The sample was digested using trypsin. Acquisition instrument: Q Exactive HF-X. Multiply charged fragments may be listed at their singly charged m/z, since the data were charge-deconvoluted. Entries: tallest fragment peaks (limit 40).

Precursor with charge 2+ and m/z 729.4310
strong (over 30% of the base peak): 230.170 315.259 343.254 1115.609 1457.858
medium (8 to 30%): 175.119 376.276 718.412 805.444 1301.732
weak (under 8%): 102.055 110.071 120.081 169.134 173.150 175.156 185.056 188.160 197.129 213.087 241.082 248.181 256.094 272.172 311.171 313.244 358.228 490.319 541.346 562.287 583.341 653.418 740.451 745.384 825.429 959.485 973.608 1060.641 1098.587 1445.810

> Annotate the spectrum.
376.276 [y1 +K[+229.1629]] | 490.319 [y2 +N] | 718.412 [y4 +PM] | 805.444 [y5 +S] | 1115.609 [y8 +PVN] | 343.254 [b1 +[+229.1629]-L] | 653.418 [b4 +PVN] | 740.451 [b5 +S] | 1098.587 [y8-NH3] | 315.259 [a1] | 1457.858 [precursor] | 311.171 [int(PVN)] | 230.170 [intact tag]

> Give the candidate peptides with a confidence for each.
[+229.1629]-LPVNSPMNK[+229.1629] 99%

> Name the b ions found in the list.
b1, b4 and b5.

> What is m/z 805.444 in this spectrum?
m/z 805.444 is due to y5, that is, the last 5 residues (SPMNK), charge 1+.

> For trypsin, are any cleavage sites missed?
No site was missed.